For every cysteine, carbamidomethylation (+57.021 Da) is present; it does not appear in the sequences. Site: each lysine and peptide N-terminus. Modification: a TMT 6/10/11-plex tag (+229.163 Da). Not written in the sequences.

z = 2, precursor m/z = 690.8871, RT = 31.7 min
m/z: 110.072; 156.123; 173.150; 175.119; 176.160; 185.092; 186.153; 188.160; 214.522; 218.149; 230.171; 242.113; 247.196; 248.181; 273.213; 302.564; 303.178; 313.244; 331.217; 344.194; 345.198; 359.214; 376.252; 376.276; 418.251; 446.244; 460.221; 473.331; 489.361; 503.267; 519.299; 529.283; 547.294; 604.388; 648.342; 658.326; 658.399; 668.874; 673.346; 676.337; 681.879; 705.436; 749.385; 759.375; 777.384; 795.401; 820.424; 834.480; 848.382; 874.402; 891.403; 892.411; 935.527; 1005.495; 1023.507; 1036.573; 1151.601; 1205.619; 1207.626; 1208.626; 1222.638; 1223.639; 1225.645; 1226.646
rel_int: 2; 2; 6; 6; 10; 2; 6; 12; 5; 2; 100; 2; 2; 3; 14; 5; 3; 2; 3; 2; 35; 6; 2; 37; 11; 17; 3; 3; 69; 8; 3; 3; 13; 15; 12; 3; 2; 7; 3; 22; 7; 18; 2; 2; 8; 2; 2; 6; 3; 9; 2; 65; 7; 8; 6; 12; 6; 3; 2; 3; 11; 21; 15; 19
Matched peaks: 376.276 (y1), 489.361 (y2), 604.388 (y3), 705.436 (y4), 834.480 (y5), 935.527 (y6), 1036.573 (y7), 345.198 (b1), 446.244 (b2), 547.294 (b3), 676.337 (b4), 777.384 (b5), 892.411 (b6), 1005.495 (b7), 529.283 (b3-H2O), 658.326 (b4-H2O), 759.375 (b5-H2O), 874.402 (b6-H2O), 418.251 (a2), 519.299 (a3), 648.342 (a4), 749.385 (a5), 681.879 (precursor-H2O++), 230.171 (whole tag)
Best candidate: DTTETDLK, 99%
Formula: C53[13C]8H103N11[15N]2O22 | Calculated mass: 1379.7550 Da | Precursor mass error: +3.4 ppm | Measured neutral mass: 1379.760 Da

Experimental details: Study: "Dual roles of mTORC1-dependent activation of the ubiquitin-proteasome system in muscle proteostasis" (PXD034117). The analysed material came from Mus musculus. Conditions of this sample: material: skeletal muscle. Digestion was done with trypsin. Mass spectrometer: Q Exactive HF.